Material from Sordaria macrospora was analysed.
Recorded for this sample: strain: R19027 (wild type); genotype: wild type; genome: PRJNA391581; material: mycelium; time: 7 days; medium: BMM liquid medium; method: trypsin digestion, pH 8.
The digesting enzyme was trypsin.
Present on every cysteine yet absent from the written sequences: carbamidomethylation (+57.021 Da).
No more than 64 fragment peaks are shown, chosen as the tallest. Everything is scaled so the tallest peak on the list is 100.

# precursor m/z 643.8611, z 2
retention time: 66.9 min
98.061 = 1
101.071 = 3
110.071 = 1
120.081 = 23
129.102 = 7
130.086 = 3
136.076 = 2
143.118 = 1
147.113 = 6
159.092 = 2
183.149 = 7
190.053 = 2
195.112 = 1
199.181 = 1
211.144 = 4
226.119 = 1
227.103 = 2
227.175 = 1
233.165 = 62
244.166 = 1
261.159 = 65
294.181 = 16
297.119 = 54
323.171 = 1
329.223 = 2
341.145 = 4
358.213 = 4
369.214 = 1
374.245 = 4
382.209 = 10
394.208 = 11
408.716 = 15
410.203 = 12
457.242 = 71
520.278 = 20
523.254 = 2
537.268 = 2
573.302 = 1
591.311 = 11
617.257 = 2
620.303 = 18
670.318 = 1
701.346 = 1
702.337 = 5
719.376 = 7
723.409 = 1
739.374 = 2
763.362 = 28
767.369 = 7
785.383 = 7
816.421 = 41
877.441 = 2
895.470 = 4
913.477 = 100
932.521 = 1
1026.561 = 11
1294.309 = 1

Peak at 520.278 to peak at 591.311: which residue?
The spacing of 71.033 matches alanine (A), whose residue mass is 71.037.

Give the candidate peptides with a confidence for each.
FLLPPQAPEFK (high)

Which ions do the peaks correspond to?
Q immonium (101.07); F immonium (120.08); y1-H2O (129.10); y1-NH3 (130.09); y1 (147.11); int. LP-CO (183.15); int. PP (195.11); int. LL-CO (199.18); int. LP (211.14); int. PQ (226.12); int. PE (227.10); int. LL (227.18); a2 (233.17); b2 (261.16); y2 (294.18); int. PPQ (323.17); b3 (374.25); int. PPQA (394.21); y7(2+) (408.72); y8(2+) (457.24); y4 (520.28); int. PQAPE (523.25); y5-H2O (573.30); y5 (591.31); int. PPQAPE (620.30); int. PQAPEF (670.32); y6 (719.38); y7 (816.42); y8-H2O (895.47); y8 (913.48); y9 (1026.56)